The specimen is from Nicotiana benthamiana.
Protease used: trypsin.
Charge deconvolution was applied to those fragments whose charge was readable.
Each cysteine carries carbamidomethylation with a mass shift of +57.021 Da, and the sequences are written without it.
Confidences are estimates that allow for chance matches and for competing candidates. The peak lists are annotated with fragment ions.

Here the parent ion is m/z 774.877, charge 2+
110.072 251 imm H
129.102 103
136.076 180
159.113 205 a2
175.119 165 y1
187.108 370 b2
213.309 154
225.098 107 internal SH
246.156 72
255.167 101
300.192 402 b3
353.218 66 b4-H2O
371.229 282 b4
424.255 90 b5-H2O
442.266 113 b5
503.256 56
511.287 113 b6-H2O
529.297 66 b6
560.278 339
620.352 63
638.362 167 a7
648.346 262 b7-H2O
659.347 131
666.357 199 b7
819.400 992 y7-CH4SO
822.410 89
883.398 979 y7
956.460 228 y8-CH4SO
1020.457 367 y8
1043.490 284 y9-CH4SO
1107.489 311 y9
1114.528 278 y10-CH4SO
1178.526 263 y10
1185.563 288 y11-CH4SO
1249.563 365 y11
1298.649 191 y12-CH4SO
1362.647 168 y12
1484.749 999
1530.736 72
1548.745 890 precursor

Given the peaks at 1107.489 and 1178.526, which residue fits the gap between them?
The gap equals 71.037 and corresponds to alanine (A), which has a residue mass of 71.037.

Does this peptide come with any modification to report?
Yes, it has oxidation on M13.

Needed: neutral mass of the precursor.
Take the m/z, subtract 1.00728, multiply what remains by 2, and you get 1547.739 Da.

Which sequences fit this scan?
{"SVIAASHPEFSTM[Oxidation]R": "secure"}

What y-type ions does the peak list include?
y1, y7, y8, y9, y10, y11 and y12.